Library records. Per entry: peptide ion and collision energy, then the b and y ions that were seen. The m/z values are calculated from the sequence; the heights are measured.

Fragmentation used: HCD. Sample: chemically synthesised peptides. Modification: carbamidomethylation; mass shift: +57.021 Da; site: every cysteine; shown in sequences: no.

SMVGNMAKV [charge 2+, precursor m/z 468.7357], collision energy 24
118.0863 4 y1
219.0798 51 b2
246.1812 7 y2
317.2183 4 y3
318.1482 9 b3
359.6995 12 y7++
425.2197 5 y8++
448.2588 3 y4
562.3018 4 y5
619.3232 57 y6
691.2902 2 b7
718.3916 100 y7
819.3851 2 b8
849.4321 2 y8

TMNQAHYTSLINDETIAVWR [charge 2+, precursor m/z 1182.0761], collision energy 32
175.1190 38 y1
233.0954 12 b2
347.1384 12 b3
361.1983 50 y2
460.2667 25 y3
475.1969 25 b4
531.3038 50 y4
546.2341 38 b5
683.2930 100 b6
745.4355 25 y6
846.3563 75 b7
874.4781 62 y7
909.4626 50 y15++
947.4040 25 b8
989.5051 12 y8
1066.0320 25 y18++
1103.5480 62 y9
1147.5200 25 b10
1216.6321 50 y10
1260.6041 12 b11
1329.7162 25 y11
1416.7482 38 y12
1517.7958 75 y13
1680.8591 38 y14

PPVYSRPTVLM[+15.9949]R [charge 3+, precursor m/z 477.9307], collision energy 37
175.1190 92 y1
195.1128 8 b2
488.2738 17 y8++
569.8055 100 y9++
619.3397 83 y10++
667.8661 92 y11++
732.4073 25 y6

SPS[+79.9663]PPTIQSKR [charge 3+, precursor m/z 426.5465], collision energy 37
175.1190 56 y1
185.0921 26 b2
195.6266 2 y3++
259.6559 2 y4++
303.2139 10 y2
316.1979 6 y5++
352.0904 1 b3
366.7218 5 y6++
390.2459 68 y3
415.2481 50 y7++
463.7745 39 y8++
518.3045 100 y4
631.3886 41 y5
732.4363 46 y6
829.4890 82 y7
926.5418 3 y8

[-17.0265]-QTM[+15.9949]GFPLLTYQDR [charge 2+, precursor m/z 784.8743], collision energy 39
175.1190 56 y1
213.0870 4 b2
290.1459 7 y2
360.1224 88 b3
417.1439 81 b4
418.2045 8 y3
581.2678 20 y4
682.3155 25 y5
795.3995 24 y6
908.4836 9 y7
1005.5364 100 y8
1209.6262 4 y10

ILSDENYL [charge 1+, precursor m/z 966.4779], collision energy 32
227.1754 100 b2
295.1652 40 y2
314.2074 25 b3
409.2082 9 y3
429.2344 48 b4
558.2770 50 b5
672.3199 29 b6
835.3832 44 b7

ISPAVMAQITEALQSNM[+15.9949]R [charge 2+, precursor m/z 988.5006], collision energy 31
175.1190 22 y1
201.1234 14 b2
298.1761 5 b3
322.1544 5 y2
369.2133 48 b4
436.1973 16 y3
468.2816 45 b5
523.2293 54 y4
599.3221 34 b6
651.2879 38 y5
670.3593 18 b7
764.3719 33 y6
798.4178 26 b8
835.4091 44 y7
888.4426 16 y16++
911.5019 15 b9
964.4517 42 y8
1065.4994 100 y9
1178.5834 55 y10
1306.6420 48 y11
1377.6791 53 y12
1508.7196 42 y13
1607.7880 7 y14

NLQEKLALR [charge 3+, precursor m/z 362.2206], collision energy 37
175.1190 94 y1
228.1343 4 b2
288.2030 38 y2
300.7132 5 y5++
359.2401 100 y3
399.2294 3 b7++
472.3242 62 y4
600.4191 21 y5
729.4617 11 y6

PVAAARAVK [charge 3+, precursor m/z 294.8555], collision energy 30
147.1128 35 y1
197.1284 19 b2
246.1812 5 y2
268.1656 6 b3
272.6819 3 y5++
283.6741 12 b6++
308.2005 21 y6++
317.2183 6 y3
319.1927 5 b7++
339.2027 3 b4
343.7190 32 y7++
393.2532 6 y8++
473.3195 5 y4
544.3566 47 y5
566.3409 1 b6
615.3937 100 y6
637.3780 3 b7
686.4308 96 y7

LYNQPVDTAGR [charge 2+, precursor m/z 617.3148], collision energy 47
175.1190 38 y1
232.1404 11 y2
277.1547 24 b2
303.1775 16 y3
391.1976 6 b3
404.2252 100 y4
519.2562 27 b4
618.3206 17 y6
715.3774 68 b6
843.4319 2 y8
957.4749 7 y9

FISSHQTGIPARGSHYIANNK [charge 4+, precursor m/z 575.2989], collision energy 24
261.1598 8 b2
443.2337 8 y12+++
580.6252 8 b16+++
664.3469 25 y12++
680.0120 100 y19+++

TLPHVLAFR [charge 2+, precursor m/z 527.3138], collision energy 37
175.1190 18 y1
215.1390 8 b2
322.1874 4 y2
371.7216 87 y6++
393.2245 12 y3
420.2480 41 y7++
449.2507 2 b4
506.3085 65 y4
605.3770 100 y5
742.4359 30 y6
839.4886 55 y7